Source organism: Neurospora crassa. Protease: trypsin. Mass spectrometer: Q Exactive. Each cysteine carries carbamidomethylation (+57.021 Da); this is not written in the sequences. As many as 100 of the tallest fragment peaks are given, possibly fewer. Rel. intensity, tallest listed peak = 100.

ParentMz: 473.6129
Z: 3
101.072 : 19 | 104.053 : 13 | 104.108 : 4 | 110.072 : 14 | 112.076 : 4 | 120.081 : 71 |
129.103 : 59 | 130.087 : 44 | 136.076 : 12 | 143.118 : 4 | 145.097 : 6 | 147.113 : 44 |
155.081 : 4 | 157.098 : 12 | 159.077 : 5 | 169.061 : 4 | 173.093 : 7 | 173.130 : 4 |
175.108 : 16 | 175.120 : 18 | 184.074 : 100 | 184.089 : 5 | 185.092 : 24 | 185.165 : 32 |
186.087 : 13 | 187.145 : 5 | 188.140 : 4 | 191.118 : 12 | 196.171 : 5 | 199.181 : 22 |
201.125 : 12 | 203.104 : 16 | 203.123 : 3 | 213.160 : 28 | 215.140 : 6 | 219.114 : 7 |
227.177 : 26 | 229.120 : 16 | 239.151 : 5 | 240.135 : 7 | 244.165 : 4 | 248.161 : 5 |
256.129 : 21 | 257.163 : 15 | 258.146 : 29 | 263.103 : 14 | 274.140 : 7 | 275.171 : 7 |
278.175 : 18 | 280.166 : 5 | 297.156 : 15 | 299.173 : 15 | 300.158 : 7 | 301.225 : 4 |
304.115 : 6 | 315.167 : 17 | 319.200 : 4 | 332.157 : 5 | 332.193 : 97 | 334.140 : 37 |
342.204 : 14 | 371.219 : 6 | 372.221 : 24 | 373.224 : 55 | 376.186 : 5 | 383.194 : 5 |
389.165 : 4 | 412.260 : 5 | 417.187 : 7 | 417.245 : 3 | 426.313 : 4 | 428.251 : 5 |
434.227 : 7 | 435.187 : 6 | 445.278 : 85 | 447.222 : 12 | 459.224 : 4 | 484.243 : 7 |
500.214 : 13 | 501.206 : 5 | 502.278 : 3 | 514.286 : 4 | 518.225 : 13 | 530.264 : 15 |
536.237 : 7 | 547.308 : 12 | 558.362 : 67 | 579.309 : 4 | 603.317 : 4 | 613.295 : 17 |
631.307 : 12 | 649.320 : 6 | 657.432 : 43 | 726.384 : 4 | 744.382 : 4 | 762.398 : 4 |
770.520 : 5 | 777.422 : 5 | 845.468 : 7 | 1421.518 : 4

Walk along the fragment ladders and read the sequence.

Precursor record: m/z 473.6129 | charge 3+ | neutral mass 1417.817 Da.

Here is the y series, read from the C-terminus and starting from water plus a proton (19.018):
y1 147.113: +128.095 = K
y2 275.171: +128.058 = Q
y3 332.193: +57.022 = G
y4 445.278: +113.085 = L/I
y5 558.362: +113.084 = L/I
y6 657.432: +99.070 = V
y7 770.520: +113.088 = L/I
The whole peptide (MH+) lies 648.30 above the last y ion, matching an unassigned stretch

b ladder, starting at 1.007 for a proton, read from the N-terminus:
b2 203.104: +202.097 = possibly A + M, or T + T
b3 274.140: +71.036 = A
b5 536.237: +262.097 = possibly D + F, or M + M
b6 649.320: +113.083 = L/I
b7 762.398: +113.078 = L/I

Putting the steps together: <202.097>A<262.097>LLVLLGQK. This is not a full sequence. Mass does not tell L from I, so L stands for either.

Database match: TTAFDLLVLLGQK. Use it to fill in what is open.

202.097: TT, 202.095 by calculation
262.097: FD, 262.095 by calculation
Its calculated mass is 1417.818 Da, and the precursor gives 1417.817.

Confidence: 0.99
Peak labels: 101.07 is immonium Q, 120.08 is immonium F, 129.10 is y1-H2O, 130.09 is y1-NH3, 145.10 is int TA-CO, 147.11 is y1, 155.08 is int TA-H2O, 173.09 is int TA, 175.11 is a2, 185.09 is b2-H2O, 185.17 is int LV-CO, 186.09 is int GQ, 191.12 is int AF-CO, 199.18 is int LL-CO, 201.13 is int DL-CO, 203.10 is b2, 213.16 is int LV, 219.11 is int AF, 227.18 is int LL, 229.12 is int DL, 256.13 is b3-H2O, 257.16 is y2-H2O, 258.15 is y2-NH3, 263.10 is int FD, 274.14 is b3, 275.17 is y2, 299.17 is int LGQ, 315.17 is y3-NH3, 332.19 is y3, 334.14 is int AFD, 342.20 is int DLL, 376.19 is int FDL, 428.25 is y4-NH3, 435.19 is int TAFD, 445.28 is y4, 447.22 is int AFDL, 518.23 is b5-H2O, 536.24 is b5, 558.36 is y5, 631.31 is b6-H2O, 649.32 is b6, 657.43 is y6, 762.40 is b7, 770.52 is y7